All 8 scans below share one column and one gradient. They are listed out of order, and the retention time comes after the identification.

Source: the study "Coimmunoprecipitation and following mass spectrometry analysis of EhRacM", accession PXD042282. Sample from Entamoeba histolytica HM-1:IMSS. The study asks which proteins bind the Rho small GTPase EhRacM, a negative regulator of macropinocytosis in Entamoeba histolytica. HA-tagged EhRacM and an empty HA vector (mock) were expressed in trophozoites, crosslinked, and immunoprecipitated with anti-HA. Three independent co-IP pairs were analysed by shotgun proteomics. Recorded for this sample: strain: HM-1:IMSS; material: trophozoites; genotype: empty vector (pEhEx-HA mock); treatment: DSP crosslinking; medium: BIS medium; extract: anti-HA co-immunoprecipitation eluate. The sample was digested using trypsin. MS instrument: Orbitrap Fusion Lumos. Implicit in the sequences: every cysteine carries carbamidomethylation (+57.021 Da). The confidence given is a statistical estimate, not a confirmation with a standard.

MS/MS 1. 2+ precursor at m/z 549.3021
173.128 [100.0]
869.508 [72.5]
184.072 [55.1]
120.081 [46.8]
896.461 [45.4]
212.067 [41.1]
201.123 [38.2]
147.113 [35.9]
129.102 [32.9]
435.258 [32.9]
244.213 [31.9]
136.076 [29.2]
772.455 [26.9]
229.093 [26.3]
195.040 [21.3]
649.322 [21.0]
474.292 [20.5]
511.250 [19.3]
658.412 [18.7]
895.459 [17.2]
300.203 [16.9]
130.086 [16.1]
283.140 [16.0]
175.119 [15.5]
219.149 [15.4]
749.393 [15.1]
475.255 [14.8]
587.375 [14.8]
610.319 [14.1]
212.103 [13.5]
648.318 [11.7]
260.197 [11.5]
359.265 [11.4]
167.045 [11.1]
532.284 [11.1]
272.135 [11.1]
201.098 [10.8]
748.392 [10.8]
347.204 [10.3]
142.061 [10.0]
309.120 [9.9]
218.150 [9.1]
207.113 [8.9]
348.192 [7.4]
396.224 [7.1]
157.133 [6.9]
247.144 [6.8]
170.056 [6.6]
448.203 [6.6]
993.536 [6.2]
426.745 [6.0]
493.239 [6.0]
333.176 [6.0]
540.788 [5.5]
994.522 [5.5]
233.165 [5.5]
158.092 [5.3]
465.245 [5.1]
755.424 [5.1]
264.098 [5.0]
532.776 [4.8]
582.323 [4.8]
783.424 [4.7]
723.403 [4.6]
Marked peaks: 129.10 y1-H2O, 130.09 y1-NH3, 147.11 y1, 201.10 a2, 212.07 b2-NH3, 229.09 b2, 260.20 y2, 283.14 PNA internal, 309.12 b3-NH3, 359.27 y3, 396.22 PNAI internal, 426.75 y8-NH3^2+, 435.26 y8^2+, 474.29 y4, 511.25 PNAID internal, 540.79 precursor-NH3^2+, 587.38 y5, 610.32 PNAIDV internal, 658.41 y6, 755.42 y7-NH3, 772.46 y7, 869.51 y8
Putative peptide: NNPNAIDVLK (almost certain, 99%)
Probably co-isolated: TVFVTVDDAK (2+), giving 201.12 b2, 218.15 y2, 333.18 y3, 348.19 b3, 448.20 y4, 648.32 y6
RT (min): 48.7

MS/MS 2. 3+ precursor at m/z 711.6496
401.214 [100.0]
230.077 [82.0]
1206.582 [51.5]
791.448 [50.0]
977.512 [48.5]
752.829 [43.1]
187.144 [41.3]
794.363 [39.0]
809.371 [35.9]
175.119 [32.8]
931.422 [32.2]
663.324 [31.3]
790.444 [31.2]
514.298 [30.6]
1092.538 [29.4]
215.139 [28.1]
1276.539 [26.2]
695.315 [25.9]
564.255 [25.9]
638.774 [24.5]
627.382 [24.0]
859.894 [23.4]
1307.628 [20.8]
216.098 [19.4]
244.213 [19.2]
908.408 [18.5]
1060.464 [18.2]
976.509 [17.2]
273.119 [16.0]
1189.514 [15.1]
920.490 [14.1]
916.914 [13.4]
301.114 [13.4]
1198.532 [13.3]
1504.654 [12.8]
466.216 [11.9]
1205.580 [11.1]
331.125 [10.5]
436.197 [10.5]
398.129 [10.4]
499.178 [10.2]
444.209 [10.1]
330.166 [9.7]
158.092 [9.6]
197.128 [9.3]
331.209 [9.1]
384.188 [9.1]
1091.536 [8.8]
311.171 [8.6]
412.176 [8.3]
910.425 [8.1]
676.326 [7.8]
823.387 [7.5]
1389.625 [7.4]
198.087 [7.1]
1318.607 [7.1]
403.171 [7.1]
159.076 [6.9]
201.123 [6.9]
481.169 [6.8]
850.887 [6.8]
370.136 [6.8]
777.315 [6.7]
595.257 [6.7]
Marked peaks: 158.09 y1-NH3, 175.12 y1, 198.09 NT-H2O internal, 201.12 LS internal, 216.10 NT internal, 230.08 b3, 273.12 a4, 301.11 b4, 330.17 TLD internal, 398.13 b5-NH3, 436.20 y3, 466.22 y7^2+, 499.18 b6-NH3, 564.26 y4, 595.26 y9^2+, 638.77 y10^2+, 663.32 y5, 695.32 y11^2+, 752.83 y12^2+, 794.36 y6, 809.37 y13^2+, 850.89 y14-H2O^2+, 859.89 y14^2+, 908.41 y15-NH3^2+, 916.91 y15^2+, 931.42 y7, 1060.46 y8, 1189.51 y9, 1276.54 y10, 1389.63 y11, 1504.65 y12
Putative peptide: GGDANTLDLSEEHMVQCTR (almost certain, 99%)
Probably co-isolated: ITNDGEYIIPER (2+), giving 215.14 b2, 401.21 y3, 444.21 b4, 514.30 y4, 627.38 y5, 790.44 y6, 976.51 y8, 1091.54 y9, 1205.58 y10
RT (min): 52.7

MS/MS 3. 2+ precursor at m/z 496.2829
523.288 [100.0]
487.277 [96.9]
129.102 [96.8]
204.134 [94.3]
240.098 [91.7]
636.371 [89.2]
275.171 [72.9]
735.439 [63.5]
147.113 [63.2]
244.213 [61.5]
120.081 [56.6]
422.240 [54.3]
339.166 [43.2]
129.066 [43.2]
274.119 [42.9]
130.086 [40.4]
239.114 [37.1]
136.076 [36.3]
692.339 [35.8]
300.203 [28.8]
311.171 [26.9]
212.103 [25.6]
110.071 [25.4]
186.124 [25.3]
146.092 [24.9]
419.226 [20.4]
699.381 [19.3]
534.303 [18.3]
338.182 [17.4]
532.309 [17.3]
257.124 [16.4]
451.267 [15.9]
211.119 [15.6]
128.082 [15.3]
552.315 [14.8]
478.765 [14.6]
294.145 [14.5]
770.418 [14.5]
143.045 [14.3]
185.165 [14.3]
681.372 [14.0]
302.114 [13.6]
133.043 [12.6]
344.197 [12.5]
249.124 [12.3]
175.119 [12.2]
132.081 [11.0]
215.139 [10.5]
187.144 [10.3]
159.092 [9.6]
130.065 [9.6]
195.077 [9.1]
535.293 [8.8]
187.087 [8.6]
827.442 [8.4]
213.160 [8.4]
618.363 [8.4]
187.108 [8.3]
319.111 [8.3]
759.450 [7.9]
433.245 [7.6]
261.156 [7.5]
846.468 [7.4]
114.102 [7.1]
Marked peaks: 120.08 imm F, 129.07 AG internal, 129.10 y1-H2O, 130.09 y1-NH3, 147.11 y1, 185.17 VL-CO internal, 186.12 y2-H2O, 187.11 y2-NH3, 187.14 LT-CO internal, 204.13 y2, 213.16 VL internal, 215.14 LT internal, 239.11 b2-H2O, 240.10 b2-NH3, 249.12 TF internal, 257.12 b2, 275.17 y3, 338.18 b3-H2O, 339.17 b3-NH3, 422.24 y4, 433.25 LTFA internal, 451.27 b4-H2O, 487.28 precursor-H2O^2+, 523.29 y5, 552.32 b5-H2O, 618.36 y6-H2O, 636.37 y6, 699.38 b6-H2O, 735.44 y7, 770.42 b7-H2O, 827.44 b8-H2O, 846.47 y8-NH3
Putative peptide: QQVLTFAGK (almost certain, 99%)
RT (min): 47.7

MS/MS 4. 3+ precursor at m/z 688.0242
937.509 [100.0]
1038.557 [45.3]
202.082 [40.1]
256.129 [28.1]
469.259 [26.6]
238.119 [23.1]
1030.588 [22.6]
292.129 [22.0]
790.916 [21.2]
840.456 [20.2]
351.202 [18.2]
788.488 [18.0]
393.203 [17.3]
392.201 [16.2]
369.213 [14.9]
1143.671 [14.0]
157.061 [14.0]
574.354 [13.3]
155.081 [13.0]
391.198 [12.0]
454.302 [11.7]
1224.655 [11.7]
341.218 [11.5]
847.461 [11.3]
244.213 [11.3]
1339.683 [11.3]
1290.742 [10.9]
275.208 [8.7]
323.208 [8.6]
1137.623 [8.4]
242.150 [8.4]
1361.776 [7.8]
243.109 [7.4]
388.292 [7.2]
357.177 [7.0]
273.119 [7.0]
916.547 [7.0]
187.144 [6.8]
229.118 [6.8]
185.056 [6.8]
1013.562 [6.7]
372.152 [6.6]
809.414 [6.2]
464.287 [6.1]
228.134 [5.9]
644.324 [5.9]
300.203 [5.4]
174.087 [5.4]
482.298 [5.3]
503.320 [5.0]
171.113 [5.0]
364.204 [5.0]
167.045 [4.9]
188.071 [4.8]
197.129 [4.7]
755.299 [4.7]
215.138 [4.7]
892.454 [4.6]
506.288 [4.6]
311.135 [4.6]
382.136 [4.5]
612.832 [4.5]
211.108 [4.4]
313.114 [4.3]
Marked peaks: 174.09 a2, 185.06 b2-NH3, 202.08 b2, 243.11 NAG internal, 273.12 b3, 275.21 y2, 313.11 b4-NH3, 372.15 NEQ internal, 388.29 y3, 503.32 y4, 574.35 y5, 755.30 b8-NH3, 788.49 y7, 916.55 y8, 1013.56 y9-NH3, 1030.59 y9, 1143.67 y10, 1290.74 y11, 1361.78 y12
Putative peptide: SNAGNEQAFINQTIADIKK (almost certain, 99%)
RT (min): 68.9

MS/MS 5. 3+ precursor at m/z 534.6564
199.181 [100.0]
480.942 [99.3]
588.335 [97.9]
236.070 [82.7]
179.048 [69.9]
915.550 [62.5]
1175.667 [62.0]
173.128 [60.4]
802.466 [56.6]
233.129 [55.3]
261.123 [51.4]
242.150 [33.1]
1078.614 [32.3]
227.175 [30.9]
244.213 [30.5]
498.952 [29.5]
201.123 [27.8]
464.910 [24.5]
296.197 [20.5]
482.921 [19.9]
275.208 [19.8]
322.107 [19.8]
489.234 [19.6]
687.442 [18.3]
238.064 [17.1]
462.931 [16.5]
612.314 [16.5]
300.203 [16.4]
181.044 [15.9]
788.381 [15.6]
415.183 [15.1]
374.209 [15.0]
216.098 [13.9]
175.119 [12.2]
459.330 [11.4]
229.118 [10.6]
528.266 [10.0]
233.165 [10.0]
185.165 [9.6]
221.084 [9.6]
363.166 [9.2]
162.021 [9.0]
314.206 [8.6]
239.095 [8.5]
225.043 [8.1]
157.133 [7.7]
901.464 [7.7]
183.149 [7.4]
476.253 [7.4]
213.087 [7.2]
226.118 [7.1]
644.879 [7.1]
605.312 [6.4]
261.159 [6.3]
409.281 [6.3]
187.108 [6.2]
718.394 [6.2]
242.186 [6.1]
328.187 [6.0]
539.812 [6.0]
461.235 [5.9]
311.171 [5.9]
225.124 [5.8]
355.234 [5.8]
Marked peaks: 199.18 a2, 227.18 b2, 275.21 y2, 296.20 b3-H2O, 314.21 b3, 328.19 IDV internal, 374.21 LPY internal, 409.28 b4-H2O, 415.18 DVEA internal, 459.33 y4, 489.23 PYID internal, 539.81 y9^2+, 588.34 y10^2+, 644.88 y11^2+, 687.44 y6, 802.47 y7, 915.55 y8, 1078.61 y9, 1175.67 y10
Putative peptide: ILSLPYIDVEAIKK (almost certain, 99%)
RT (min): 73.7

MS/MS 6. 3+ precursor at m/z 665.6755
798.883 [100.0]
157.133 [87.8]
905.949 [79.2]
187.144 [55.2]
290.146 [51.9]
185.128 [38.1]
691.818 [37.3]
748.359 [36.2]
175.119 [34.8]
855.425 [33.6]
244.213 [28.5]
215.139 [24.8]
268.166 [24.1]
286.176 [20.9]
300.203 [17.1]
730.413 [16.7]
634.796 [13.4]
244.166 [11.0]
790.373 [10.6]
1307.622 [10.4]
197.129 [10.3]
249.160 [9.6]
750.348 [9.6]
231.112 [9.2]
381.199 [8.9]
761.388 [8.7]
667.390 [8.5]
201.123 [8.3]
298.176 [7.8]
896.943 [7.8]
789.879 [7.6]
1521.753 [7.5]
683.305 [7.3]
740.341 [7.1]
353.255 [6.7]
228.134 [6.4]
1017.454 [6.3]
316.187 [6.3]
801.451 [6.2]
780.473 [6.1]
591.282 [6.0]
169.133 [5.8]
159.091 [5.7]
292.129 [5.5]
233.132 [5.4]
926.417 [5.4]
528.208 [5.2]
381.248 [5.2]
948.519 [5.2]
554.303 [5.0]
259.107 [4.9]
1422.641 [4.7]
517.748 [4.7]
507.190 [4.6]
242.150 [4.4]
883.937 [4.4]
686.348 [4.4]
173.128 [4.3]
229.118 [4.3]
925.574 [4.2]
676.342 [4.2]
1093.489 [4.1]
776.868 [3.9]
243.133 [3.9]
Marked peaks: 157.13 a2, 173.13 LS-CO internal, 175.12 y1, 185.13 b2, 187.14 IT-CO internal, 197.13 IT-H2O internal, 201.12 LS internal, 215.14 IT internal, 228.13 LN internal, 229.12 DL internal, 268.17 b3-H2O, 286.18 b3, 290.15 y2, 292.13 SFG internal, 298.18 TIT-H2O internal, 316.19 TIT internal, 381.20 y6^2+, 381.25 b4-H2O, 517.75 y9^2+, 591.28 y10^2+, 634.80 y11^2+, 683.31 y12-NH3^2+, 691.82 y12^2+, 748.36 y13^2+, 761.39 y6, 789.88 y14-H2O^2+, 790.37 y14-NH3^2+, 798.88 y14^2+, 855.43 y15^2+, 896.94 y16-H2O^2+, 905.95 y16^2+, 1017.45 y9-NH3
Putative peptide: AITITLNSFGTDLSRDDR (almost certain, 99%)
RT (min): 69.9

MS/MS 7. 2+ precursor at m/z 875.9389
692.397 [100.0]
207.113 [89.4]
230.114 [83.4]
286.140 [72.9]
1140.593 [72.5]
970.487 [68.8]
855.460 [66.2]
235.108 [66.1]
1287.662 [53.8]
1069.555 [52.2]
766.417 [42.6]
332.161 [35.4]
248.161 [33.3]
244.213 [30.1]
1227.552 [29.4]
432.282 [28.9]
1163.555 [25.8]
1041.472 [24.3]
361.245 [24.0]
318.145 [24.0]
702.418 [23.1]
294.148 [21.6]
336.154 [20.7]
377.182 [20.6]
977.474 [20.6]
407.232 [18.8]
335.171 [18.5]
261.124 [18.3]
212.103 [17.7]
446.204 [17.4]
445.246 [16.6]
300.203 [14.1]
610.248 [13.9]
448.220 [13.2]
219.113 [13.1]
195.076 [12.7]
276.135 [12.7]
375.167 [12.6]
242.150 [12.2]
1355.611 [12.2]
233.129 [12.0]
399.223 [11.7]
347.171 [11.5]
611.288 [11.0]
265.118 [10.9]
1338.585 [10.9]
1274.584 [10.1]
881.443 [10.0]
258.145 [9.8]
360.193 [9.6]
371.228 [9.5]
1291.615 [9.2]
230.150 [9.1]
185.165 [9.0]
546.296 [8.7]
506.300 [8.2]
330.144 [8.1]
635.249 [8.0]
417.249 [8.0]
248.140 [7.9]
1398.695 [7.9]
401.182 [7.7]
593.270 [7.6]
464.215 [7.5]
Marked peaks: 207.11 a2, 212.10 TQ-H2O internal, 219.11 FA internal, 230.11 TQ internal, 230.15 y2-H2O, 233.13 YP-CO internal, 235.11 b2, 248.14 QF-CO internal, 248.16 y2, 261.12 YP internal, 265.12 YT internal, 276.14 QF internal, 286.14 AVD internal, 318.15 b3-H2O, 332.16 PYA internal, 336.15 b3, 347.17 QFA internal, 361.25 y3, 377.18 TQF internal, 432.28 y4, 445.25 PYAL internal, 446.20 b4-H2O, 448.22 TQFA internal, 464.22 b4, 546.30 PYALT internal, 593.27 b5-H2O, 611.29 b5, 692.40 y6, 855.46 y7, 970.49 y8, 1041.47 b9-H2O, 1069.56 y9, 1140.59 y10, 1287.66 y11, 1398.70 y12-NH3
Putative peptide: AYTQFAVDYPYALTK (almost certain, 99%)
RT (min): 70.6

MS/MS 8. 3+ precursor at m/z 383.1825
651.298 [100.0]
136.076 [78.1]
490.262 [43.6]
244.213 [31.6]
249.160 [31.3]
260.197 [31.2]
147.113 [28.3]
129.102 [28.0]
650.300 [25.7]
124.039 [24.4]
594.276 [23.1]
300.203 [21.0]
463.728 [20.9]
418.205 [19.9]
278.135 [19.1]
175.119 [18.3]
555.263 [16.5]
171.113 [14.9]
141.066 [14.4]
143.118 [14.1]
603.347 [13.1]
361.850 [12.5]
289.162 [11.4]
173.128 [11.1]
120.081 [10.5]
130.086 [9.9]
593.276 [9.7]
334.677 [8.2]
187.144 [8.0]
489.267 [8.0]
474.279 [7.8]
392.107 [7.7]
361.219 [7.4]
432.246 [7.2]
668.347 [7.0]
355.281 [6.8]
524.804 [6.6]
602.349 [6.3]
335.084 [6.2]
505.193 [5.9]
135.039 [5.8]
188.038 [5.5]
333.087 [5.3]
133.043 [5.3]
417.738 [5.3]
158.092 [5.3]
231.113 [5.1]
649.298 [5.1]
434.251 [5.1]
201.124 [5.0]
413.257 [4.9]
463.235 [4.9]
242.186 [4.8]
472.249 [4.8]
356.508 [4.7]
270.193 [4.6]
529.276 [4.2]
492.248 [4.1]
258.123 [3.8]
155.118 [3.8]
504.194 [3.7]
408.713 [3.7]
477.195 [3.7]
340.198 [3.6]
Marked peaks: 120.08 imm F, 141.07 b2-CH4SO, 158.09 y1-NH3, 175.12 y1, 278.14 y4^2+, 289.16 y2, 334.68 y5^2+, 361.85 precursor-CH4SO^3+, 418.21 y3, 463.24 y7-H2O^2+, 463.73 y7-NH3^2+, 529.28 b5-CH4SO, 555.26 y4, 593.28 b5, 668.35 y5
Putative peptide: GM(ox)QFLHENR (almost certain, 99%)
RT (min): 29.6